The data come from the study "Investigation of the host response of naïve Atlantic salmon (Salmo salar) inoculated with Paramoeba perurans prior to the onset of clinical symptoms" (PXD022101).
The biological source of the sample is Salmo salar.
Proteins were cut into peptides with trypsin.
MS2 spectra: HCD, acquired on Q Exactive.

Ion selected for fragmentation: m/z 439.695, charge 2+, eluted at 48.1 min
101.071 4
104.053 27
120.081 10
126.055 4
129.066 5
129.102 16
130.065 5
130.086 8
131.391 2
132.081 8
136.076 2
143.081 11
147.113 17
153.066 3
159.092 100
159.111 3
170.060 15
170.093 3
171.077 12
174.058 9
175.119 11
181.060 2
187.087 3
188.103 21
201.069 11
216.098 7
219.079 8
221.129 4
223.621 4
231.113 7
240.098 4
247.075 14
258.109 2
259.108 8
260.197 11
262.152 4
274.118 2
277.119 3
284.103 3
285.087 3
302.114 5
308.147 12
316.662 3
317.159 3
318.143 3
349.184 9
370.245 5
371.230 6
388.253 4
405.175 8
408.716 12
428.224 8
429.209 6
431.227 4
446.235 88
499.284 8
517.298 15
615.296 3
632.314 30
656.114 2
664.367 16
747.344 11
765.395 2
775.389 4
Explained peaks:
| m/z | ion |
|---|---|
| 175.119 | y(1) |
| 262.152 | y(2) |
| 349.184 | y(3) |
| 446.235 | y(4) |
| 223.621 | y(4)++ |
| 632.314 | y(5) |
| 316.662 | y(5)++ |
| 747.344 | y(6) |
| 247.075 | b(2) |
| 428.224 | y(4)-H2O |
| 429.209 | y(4)-NH3 |
| 615.296 | y(5)-NH3 |
| 308.147 | y(5)-NH3++ |
| 219.079 | a(2) |
| 274.118 | int. DW-CO |
| 302.114 | int. DW |
| 104.053 | imm(M) |
| 159.092 | imm(W) |
Best hit: MDWPSSR
Match confidence: confident, 99%
Molecular formula: C37H55N11O12S; Theoretical neutral mass: 877.3752 Da; Explained intensity: 52%; Backbone bonds with an ion: 6 of 6; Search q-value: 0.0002